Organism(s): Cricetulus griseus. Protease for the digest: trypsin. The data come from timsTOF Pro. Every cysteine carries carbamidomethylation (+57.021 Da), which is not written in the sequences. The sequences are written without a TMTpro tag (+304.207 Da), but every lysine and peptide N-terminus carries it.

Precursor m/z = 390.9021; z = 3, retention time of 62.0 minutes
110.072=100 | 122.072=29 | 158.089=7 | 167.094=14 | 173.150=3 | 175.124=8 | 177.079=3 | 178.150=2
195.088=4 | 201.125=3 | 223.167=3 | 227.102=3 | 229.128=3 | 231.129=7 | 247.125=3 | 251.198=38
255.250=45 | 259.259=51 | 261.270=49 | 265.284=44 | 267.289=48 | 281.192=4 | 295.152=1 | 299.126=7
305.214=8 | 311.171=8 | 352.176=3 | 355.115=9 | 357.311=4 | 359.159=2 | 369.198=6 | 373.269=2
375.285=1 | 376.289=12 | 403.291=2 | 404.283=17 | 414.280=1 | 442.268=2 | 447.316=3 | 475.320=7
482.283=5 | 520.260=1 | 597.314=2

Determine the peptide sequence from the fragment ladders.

The precursor m/z of 390.9021 at charge 3+ translates to a neutral mass of 1169.684 Da.

y ladder as read from the C-terminus, with water plus a proton (19.018) as the base:
y 369.198: +350.180 = an unresolved gap
y 482.283: +113.085 = L/I
y 597.314: +115.031 = D
Delta mass, final y ion to intact peptide (MH+): 573.38 = a mass that would fit L/I + R, after taking off the terminal +304.21

Take a proton (1.007) as the start and read the b series from the N-terminus:
b1 404.283: +403.276 = V with the terminal +304.21
b2 475.320: +71.037 = A

The complement of y 597.314 lies 99.07 from b 475.320: V

Together the steps give VAVDL[gap 350.180], with each open stretch written as its mass. Read L as L or I.

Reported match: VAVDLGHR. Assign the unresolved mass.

Gap 350.180 -> GHR (350.181)
The peptide's calculated mass is 1169.684 Da.

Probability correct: 98%
What each peak is: 110.07 -> imm(H) | 404.28 -> b1 | 376.29 -> a1 | 305.21 -> whole tag | 475.32 -> b2 | 369.20 -> y3 | 482.28 -> y4 | 352.18 -> y3-NH3 | 597.31 -> y5 | 295.15 -> y2-NH3